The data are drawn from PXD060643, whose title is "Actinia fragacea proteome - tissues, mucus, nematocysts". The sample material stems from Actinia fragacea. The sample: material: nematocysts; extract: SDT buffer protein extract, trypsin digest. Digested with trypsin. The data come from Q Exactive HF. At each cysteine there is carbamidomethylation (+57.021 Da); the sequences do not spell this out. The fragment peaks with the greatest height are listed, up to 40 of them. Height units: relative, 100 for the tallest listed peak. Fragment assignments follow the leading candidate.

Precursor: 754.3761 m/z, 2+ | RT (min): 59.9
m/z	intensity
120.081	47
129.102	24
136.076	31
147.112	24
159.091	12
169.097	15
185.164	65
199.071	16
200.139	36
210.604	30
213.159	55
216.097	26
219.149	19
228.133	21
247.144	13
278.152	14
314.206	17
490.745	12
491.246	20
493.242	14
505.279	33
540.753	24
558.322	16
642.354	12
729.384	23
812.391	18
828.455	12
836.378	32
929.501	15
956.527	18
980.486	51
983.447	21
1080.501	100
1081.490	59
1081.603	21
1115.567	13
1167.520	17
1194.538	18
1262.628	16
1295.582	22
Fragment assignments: 120.081 is immonium F, 129.102 is y(1)-H2O, 147.112 is y(1), 185.164 is a(2), 213.159 is b(2), 216.097 is internal TN, 228.133 is internal GGL, 278.152 is y(2), 314.206 is b(3), 505.279 is y(5), 540.753 is y(10)++, 836.378 is y(8), 983.447 is y(9), 1080.501 is y(10), 1194.538 is y(11), 1295.582 is y(12)
Potential peptides:
1) LVTNPFSEDGGLMK - 99%
PTMs: none | Calculated mass: 1506.7388 Da | Precursor mass error: -0.8 ppm | Explained intensity: 51% | Bonds covered: 8 of 13 | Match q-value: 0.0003 | Protein: DNA ligase (LOC116292411, A0A6P8HI92) | Order not shown by the fragments: L1-V2, S7-D9, G10-L12